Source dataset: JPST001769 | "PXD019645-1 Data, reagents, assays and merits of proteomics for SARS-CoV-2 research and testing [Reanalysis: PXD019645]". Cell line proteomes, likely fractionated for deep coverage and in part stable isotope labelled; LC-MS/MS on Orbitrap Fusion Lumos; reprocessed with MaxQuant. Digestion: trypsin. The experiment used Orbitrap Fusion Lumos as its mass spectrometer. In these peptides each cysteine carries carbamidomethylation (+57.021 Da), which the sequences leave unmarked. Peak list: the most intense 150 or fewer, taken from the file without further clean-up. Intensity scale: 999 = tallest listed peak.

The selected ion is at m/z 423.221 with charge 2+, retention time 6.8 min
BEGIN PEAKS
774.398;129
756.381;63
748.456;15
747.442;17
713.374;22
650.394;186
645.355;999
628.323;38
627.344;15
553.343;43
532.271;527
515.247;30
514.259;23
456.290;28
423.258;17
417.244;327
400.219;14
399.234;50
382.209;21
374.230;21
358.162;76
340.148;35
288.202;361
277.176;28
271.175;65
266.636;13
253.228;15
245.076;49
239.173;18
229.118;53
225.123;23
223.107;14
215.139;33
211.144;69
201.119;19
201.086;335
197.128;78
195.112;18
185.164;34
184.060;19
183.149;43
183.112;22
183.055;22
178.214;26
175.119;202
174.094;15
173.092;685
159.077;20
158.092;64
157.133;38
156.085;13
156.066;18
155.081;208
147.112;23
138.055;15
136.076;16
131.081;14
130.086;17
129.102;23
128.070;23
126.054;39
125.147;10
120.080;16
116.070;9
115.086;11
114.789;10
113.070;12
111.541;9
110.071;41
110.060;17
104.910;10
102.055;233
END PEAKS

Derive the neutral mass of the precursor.
That works out to 844.427 Da: (m/z − 1.00728) × 2.

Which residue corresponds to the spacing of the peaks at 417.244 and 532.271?
For a gap of 115.027, the match is aspartate (D), with residue mass 115.027.

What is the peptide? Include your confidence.
AELDELR
Certainty: 0.99

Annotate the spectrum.
102.055 immonium E; 158.092 y1-NH3; 173.092 a2; 174.094 a2 13C; 175.119 y1; 201.086 b2; 229.118 internal-LD; 245.076 internal-DE; 266.636 y4(2+); 271.175 y2-NH3; 288.202 y2; 340.148 internal-ELD-H2O; 358.162 internal-ELD; 399.234 y3-H2O; 400.219 y3-NH3; 417.244 y3; 514.259 y4-H2O; 515.247 y4-NH3; 532.271 y4; 627.344 y5-H2O; 628.323 y5-NH3; 645.355 y5; 756.381 y6-H2O; 774.398 y6

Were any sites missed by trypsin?
Missed sites: 0.

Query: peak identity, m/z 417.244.
m/z 417.244 is due to y3, that is, the last 3 residues (ELR), charge 1+.